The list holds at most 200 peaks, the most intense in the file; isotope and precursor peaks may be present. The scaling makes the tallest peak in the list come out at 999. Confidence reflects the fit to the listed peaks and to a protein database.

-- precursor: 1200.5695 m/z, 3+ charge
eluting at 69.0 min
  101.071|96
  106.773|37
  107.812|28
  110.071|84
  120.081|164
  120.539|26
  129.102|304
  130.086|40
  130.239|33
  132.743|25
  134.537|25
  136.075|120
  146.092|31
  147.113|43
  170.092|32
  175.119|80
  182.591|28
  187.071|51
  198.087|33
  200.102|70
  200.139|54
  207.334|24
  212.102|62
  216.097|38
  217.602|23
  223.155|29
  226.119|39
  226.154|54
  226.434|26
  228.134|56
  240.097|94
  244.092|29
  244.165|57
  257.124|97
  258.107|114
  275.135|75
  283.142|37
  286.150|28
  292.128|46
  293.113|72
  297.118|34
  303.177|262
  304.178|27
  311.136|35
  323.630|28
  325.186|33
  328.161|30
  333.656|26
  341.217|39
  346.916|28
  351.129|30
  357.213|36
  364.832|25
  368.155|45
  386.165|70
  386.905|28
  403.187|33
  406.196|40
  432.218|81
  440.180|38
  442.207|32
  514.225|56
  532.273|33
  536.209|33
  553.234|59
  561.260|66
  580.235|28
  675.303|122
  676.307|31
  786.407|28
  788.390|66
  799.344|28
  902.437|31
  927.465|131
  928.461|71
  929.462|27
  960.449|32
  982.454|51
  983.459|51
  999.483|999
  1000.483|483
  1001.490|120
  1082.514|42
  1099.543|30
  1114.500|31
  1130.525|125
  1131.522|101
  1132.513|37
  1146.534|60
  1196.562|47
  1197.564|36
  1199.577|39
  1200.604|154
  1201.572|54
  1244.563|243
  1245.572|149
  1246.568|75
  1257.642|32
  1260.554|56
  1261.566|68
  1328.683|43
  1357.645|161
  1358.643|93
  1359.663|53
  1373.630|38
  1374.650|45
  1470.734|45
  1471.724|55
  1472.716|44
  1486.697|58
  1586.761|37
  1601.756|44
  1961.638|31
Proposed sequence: ADAQQNKFNKDQQSAFYEILNM[Oxidation]PNLNEEQR
Certainty: secure, 99%
PTMs: oxidation on M22 | Chemical formula: C153H235N45O54S | Precursor error: +3.3 ppm | Backbone bonds with an ion: 16 of 29 | Protein match: Immunoglobulin G-binding protein A (spa, P38507) | Residues: 93-122 | Organism: Staphylococcus aureus
Ion assignments:
y8: 999.483
y8 13C: 1000.483
y2: 303.177
Imm-F: 120.081
y5: 675.303
y8 13C2: 1001.490
Imm-Y: 136.075
b3: 258.107
int QQ: 257.124
Imm-Q: 101.071
b3-H2O: 240.097
y3: 432.218
y1: 175.119
int YE: 293.113
int AQ: 200.102
b4: 386.165
y10 13C: 1261.566
y6: 788.390
y4: 561.260
int PN: 212.102
y9: 1146.534
y24 2+: 1486.697
y10: 1260.554
b5: 514.225
int LN: 228.134
int LN-CO: 200.139
b2: 187.071
y8-NH3 13C: 983.459
y8-NH3: 982.454
y10-CH4SO: 1196.562
b4-H2O: 368.155
y9-CH4SO: 1082.514
int YEI: 406.196
int ILN: 341.217
int FYE: 440.180
int QS: 216.097
y11: 1373.630
int FY-CO: 283.142
y10-CH4SO 13C: 1197.564
int FY: 311.136
int QS-H2O: 198.087
int PNL: 325.186
y5 13C: 676.307
y7: 902.437
int AQQ: 328.161
int DQ: 244.092
y2-NH3: 286.150
y2 13C: 304.178

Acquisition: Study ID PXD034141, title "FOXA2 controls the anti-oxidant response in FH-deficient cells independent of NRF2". The sample was sourced from Mus musculus. Digestion protease: trypsin. Instrument: Q Exactive HF; fragmentation: HCD.